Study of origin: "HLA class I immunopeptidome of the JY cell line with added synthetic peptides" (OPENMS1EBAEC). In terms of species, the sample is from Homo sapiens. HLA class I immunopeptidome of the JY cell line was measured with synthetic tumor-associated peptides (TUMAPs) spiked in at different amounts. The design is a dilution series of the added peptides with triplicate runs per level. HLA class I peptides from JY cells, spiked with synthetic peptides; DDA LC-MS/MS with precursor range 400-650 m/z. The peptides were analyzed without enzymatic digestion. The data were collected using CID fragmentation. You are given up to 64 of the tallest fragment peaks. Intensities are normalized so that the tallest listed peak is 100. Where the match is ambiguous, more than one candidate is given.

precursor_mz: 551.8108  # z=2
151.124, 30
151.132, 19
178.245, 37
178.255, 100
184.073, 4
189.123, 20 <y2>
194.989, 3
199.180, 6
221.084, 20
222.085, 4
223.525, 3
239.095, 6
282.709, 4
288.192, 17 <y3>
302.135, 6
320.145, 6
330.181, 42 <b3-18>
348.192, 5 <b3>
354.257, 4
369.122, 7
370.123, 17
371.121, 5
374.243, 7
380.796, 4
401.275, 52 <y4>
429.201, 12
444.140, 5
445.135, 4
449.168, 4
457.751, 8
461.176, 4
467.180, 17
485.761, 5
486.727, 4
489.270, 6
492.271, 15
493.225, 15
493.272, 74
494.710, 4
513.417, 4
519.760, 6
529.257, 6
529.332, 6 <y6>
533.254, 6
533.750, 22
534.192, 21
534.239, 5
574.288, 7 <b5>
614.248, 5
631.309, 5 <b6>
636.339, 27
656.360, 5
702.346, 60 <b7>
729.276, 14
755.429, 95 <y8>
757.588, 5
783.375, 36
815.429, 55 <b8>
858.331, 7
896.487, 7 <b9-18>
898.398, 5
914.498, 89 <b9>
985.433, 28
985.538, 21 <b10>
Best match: FSIPEGALVAV (very strong, 99%)
Modifications: none | Molecular formula: C52H83N11O15 | Calculated monoisotopic mass: 1101.6070 Da | Cleavages seen: 7 of 10 | Protein's organism: Homo sapiens | Residues the ladder does not order: F1-I3, P4-E5
Likely co-fragmented peptide: ILFDFM[Oxidation]DSV (2+, m/z 551.76): 320.145 -> y3, 374.243 -> b3, 467.180 -> y4, 489.270 -> b4, 614.248 -> y5, 636.339 -> b5, 729.276 -> y6, 783.375 -> b6, 898.398 -> b7, 985.433 -> b8